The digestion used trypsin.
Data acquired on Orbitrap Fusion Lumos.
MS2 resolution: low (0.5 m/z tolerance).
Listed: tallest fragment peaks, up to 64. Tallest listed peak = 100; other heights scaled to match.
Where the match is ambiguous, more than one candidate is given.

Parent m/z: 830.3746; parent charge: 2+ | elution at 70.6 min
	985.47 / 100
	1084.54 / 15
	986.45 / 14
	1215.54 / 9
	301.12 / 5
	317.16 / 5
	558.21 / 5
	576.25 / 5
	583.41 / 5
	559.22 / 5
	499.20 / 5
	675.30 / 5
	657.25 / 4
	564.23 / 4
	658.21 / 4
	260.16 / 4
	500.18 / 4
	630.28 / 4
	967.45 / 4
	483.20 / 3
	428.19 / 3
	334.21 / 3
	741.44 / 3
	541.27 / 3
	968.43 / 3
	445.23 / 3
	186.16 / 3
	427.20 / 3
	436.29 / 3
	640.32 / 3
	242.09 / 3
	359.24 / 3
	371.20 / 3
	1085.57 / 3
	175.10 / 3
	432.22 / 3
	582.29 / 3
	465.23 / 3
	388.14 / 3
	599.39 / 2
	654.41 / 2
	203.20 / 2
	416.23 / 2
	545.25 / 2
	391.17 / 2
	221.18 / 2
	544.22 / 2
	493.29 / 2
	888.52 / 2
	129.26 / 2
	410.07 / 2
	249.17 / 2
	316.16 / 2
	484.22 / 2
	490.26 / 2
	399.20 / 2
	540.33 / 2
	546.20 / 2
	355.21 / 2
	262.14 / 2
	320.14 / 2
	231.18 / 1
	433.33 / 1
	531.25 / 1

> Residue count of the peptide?
It has 16 residues.

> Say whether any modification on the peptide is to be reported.
No, none to report.

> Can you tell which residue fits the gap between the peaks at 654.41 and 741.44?
The two peaks differ by 87.03; this matches serine (S), residue mass 87.03.

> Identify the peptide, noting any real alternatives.
GSDGQMVPFSAFSSSR
How sure: 0.99
Competing matches: none in contention

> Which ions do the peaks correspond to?
  175.10 y1 +R
  436.29 y4 +SSS
  583.41 y5 +F
  654.41 y6 +A
  741.44 y7 +S
  985.47 y9 +PF
  1084.54 y10 +V
  1215.54 y11 +M
  260.16 b3 +GSD
  317.16 b4 +G
  445.23 b5 +Q
  576.25 b6 +M
  675.30 b7 +V
  967.45 y9-H2O
  242.09 b3-H2O
  427.20 b5-H2O
  428.19 b5-NH3
  558.21 b6-H2O
  657.25 b7-H2O
  986.45 y9 iso1
  1085.57 y10 iso1

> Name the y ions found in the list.
y1, y4, y5, y6, y7, y9, y10 and y11.